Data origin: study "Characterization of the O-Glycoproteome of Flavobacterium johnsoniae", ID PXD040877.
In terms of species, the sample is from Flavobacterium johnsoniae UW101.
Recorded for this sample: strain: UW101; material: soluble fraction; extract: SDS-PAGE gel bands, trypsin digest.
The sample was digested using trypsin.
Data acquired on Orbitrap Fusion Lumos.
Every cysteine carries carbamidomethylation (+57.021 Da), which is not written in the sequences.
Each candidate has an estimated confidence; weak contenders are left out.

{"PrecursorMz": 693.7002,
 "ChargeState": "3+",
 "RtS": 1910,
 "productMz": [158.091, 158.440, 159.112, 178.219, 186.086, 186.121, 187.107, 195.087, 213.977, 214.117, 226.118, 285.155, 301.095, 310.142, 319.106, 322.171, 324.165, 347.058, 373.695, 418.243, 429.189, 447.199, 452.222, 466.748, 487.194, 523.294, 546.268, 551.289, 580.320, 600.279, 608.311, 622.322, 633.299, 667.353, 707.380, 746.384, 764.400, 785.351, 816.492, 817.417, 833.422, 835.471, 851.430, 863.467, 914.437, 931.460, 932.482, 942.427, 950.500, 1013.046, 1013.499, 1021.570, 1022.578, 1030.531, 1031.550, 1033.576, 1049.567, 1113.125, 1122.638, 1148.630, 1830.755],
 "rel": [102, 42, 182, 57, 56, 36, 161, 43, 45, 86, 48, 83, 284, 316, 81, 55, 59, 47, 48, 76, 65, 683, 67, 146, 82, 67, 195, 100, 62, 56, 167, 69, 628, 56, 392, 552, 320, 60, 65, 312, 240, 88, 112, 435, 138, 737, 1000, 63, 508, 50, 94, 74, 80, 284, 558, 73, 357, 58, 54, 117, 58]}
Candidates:
  VSGGLHGVGVSVVNALSVHM(diox)K | fairly high
Mods: dioxidation on M20; Elemental formula: C89H151N27O28S; Monoisotopic mass: 2078.0943 Da; Precursor error: -7.4 ppm; Intensity explained: 87%; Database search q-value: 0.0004; Protein match: DNA gyrase subunit B (gyrB, A5FHP2); Protein's organism: Flavobacterium johnsoniae; Observed mass: 2078.079 Da
Marked peaks:
  158.09 NA-CO internal
  159.11 a2+
  186.09 NA internal
  186.12 VN-CO internal
  187.11 b2+
  195.09 HG internal
  214.12 VN internal
  226.12 b3-H2O+
  285.16 VNA internal
  301.10 HM(diox) internal
  310.14 y2+
  324.17 SVH internal
  373.70 y6++
  429.19 y3-H2O+
  447.20 y3+
  466.75 b11-H2O++
  487.19 SVHM(diox) internal
  523.29 a6+
  546.27 y4+
  551.29 b6+
  580.32 a7+
  608.31 b7+
  633.30 y5+
  707.38 b8+
  746.38 y6+
  764.40 b9+
  817.42 y7+
  835.47 a10+
  863.47 b10+
  914.44 y8-NH3+
  931.46 y8+
  932.48 b11-H2O+
  950.50 b11+
  1013.50 y9-NH3+
  1021.57 a12+
  1022.58 a12+ iso1
  1030.53 y9+
  1031.55 b12-H2O+
  1049.57 b12+
  1148.63 b13+